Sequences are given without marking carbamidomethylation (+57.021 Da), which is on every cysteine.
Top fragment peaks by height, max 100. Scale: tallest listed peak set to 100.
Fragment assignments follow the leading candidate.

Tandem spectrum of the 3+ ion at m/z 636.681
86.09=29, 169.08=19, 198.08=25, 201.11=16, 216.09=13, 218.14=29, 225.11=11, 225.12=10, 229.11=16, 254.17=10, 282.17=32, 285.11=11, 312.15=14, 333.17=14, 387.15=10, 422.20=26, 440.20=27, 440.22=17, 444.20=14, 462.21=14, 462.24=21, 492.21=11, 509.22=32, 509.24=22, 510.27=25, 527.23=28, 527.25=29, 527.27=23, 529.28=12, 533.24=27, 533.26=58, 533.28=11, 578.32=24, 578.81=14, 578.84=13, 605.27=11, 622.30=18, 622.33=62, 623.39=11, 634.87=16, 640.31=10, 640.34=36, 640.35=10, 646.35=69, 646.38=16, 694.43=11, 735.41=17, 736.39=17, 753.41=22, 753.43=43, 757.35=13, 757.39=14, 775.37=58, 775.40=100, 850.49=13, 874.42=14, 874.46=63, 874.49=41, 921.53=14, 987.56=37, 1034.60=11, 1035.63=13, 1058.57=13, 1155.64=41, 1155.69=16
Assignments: 533.26 (y5), 646.35 (y6 +L), 775.37 (y7 +E), 874.46 (y8 +V), 987.56 (y9 +I), 1058.57 (y10 +A), 1155.64 (y11 +P), 578.32 (y11^2), 634.87 (y12^2 +L), 225.12 (b2 +[Gln->pyro-Glu]-QL), 312.15 (b3 +S), 440.22 (b4 +Q), 527.25 (b5 +S), 640.34 (b6 +L), 753.41 (b7 +L), 1034.60 (b10 +PAI), 444.20 (y4-H2O), 757.39 (y7-H2O), 422.20 (b4-H2O), 509.24 (b5-H2O), 622.33 (b6-H2O), 735.41 (b7-H2O), 736.39 (b7-NH3), 387.15 (int. AEDA)
Assignment: [Gln->pyro-Glu]-QLSQSLLPAIVELAEDAK (0.99)
Modified residues: cyclisation to pyroglutamate on the N-terminus
Share of listed intensity explained: 46%
Bond coverage: 12 of 17
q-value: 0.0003
Measured neutral mass: 1907.021 Da
Residues the ladder does not order: Q1-L2, A14-K18

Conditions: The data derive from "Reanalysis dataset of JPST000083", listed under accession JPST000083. Origin (species): Homo sapiens. Sample conditions: strain: 414C2 induced pluripotent stem cell line; material: cells. The sample was digested using trypsin. Acquired on TripleTOF 5600.